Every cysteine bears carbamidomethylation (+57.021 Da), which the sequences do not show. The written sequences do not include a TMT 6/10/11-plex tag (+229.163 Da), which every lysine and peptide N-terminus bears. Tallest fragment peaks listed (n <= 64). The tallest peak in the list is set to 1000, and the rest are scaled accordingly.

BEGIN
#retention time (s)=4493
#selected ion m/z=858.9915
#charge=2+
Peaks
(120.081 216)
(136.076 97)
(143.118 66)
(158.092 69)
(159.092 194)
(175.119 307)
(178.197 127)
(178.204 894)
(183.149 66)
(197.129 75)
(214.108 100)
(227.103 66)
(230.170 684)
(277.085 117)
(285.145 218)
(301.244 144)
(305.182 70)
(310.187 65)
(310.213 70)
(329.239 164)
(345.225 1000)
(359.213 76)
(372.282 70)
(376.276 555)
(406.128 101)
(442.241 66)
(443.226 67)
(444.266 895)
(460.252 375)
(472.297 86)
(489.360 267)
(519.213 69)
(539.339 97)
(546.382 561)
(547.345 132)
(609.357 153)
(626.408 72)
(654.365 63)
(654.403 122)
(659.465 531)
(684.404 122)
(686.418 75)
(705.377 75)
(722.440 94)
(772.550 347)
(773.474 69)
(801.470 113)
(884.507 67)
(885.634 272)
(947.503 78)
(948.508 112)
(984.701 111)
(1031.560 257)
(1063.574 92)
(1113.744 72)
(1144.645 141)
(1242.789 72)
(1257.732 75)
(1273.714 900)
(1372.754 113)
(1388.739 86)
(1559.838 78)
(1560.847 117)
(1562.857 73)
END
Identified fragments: 175.12 y1; 345.23 y3; 460.25 y4; 686.42 y6; 1063.57 y9; 1273.71 y11; 1388.74 y12; 329.24 b1; 444.27 b2; 654.40 b4; 801.47 b5; 1031.56 b7; 1144.65 b8; 1257.73 b9; 1372.75 b10; 158.09 y1-NH3; 442.24 y4-H2O; 443.23 y4-NH3; 884.51 b6-H2O; 301.24 a1; 626.41 a4; 773.47 a5; 120.08 immonium F; 230.17 whole tag
Candidates, best first:
- VDPLFTELLN[+0.9840]GIR (prob. 99%)
Molecular formula: C76[13C]4H130N17[15N]O23
Precursor error: +1.4 ppm
Cleavages seen: 9 of 12
Protein: Stalled ribosome sensor GCN1 (Gcn1, E9PVA8)
Position in protein: 2381-2393
Species: Mus musculus
Neutral mass: 1715.968 Da
Residues the ladder does not order: P3-L4, T6-E7, G11-I12

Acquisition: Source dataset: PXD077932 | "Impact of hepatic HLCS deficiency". The sample under study is from Mus musculus. Conditions of this sample: run type: fraction series; material: liver; genotype: Hlcs floxed; time: 24 h fasted; tmt mix: eGFP-injected control and iCre-injected Hlcs liver knockout; fraction: 5. Protein cleavage by trypsin. Fragmentation by HCD; spectra measured on Orbitrap Fusion Lumos.